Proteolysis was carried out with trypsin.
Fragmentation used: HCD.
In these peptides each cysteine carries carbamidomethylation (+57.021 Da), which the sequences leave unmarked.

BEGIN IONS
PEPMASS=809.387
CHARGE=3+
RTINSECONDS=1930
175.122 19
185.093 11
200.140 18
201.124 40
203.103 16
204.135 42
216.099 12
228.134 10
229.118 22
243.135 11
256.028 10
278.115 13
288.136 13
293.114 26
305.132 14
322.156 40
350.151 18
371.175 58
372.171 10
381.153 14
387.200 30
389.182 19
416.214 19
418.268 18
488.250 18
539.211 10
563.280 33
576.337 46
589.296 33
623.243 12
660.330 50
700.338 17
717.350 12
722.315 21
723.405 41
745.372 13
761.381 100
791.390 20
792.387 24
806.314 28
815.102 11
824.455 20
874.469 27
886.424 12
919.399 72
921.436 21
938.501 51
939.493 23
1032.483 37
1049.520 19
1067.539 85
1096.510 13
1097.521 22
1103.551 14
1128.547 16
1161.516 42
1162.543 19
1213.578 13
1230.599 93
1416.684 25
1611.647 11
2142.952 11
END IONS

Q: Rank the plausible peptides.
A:
* NEHFDYIIEYNNLTATTPDR | probable, 90%

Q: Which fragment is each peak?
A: {"y(7)+": 761.381, "b(7)+": 919.399, "y(6)+": 660.330, "b(9)+": 1161.516, "y(6)-NH3++": 322.156, "b(8)+": 1032.483, "y(5)+": 589.296, "y(3)+": 387.200, "b(6)+": 806.314, "y(8)+": 874.469, "y(1)+": 175.122, "y(4)+": 488.250, "b(3)+": 381.153, "precursor++": 1213.578, "y(13)-H2O++": 745.372, "a(2)+": 216.099}

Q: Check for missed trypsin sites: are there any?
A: Zero missed sites.